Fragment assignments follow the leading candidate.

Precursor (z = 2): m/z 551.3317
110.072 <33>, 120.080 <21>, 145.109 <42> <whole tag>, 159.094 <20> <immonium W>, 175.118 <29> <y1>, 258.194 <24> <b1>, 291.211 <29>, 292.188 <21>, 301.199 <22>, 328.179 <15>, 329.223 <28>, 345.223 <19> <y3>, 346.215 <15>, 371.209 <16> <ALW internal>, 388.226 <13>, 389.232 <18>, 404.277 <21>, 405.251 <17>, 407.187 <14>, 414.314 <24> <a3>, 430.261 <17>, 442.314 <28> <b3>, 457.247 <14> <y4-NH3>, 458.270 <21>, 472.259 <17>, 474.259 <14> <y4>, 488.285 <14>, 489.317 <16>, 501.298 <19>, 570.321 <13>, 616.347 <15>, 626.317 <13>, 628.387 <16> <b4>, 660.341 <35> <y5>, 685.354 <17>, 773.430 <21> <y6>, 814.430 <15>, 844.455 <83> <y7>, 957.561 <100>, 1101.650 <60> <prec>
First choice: (itraq4)-LALWEGLR - very high
Mods: an iTRAQ 4-plex tag on the N-terminus
Calculated monoisotopic mass: 1100.6464 Da
Share of listed intensity explained: 45%
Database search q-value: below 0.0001
From protein: Dihydroorotase (DN052_01080, A0A2W1K4D9)
Taxon: Acidithiobacillus ferrooxidans
Residues whose order the peaks leave open: G6-L7

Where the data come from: Sample: Acidithiobacillus ferrooxidans ATCC 53993. Cells washed, sonicated; proteins precipitated, reduced (TCEP), alkylated (MMTS), trypsin-digested, iTRAQ 4-plex labelled (114 control, 115 adapted 100 mM CdSO4, 116 75 mM CdSO4 shock), pooled; nanoLC C18 250 min gradient, TripleTOF 5600 IDA. The proteins underwent trypsin digestion. Recorded on TripleTOF 5600.